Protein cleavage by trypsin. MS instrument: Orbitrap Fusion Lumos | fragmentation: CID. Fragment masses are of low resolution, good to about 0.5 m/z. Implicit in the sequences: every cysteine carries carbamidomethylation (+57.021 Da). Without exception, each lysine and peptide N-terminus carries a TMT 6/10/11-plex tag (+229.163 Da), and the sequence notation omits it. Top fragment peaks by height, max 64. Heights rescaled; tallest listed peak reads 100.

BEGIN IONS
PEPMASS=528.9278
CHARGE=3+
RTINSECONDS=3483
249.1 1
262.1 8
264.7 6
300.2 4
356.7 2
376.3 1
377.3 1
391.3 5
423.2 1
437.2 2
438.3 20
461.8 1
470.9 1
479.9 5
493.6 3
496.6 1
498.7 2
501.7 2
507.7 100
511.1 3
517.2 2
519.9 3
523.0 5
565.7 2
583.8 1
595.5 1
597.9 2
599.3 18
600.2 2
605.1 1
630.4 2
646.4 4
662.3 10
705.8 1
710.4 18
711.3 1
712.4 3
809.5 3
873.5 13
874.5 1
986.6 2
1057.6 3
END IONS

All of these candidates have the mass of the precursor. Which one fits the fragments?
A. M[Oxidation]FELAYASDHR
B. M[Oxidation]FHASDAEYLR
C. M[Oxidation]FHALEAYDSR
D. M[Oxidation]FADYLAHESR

It is D, M[Oxidation]FADYLAHESR.

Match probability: 99%
Ions assigned: y2 262.1, y4^2+ 264.7, y5^2+ 300.2, y6^2+ 356.7, b1 377.3, y3 391.3, y7^2+ 438.3, b8^2+ 597.9, y5 599.3, y5 isotope 600.2, b9^2+ 662.3, b4 710.4, b4 isotope 711.3, y6 712.4, b5 873.5, b5 isotope 874.5, b6 986.6, b7 1057.6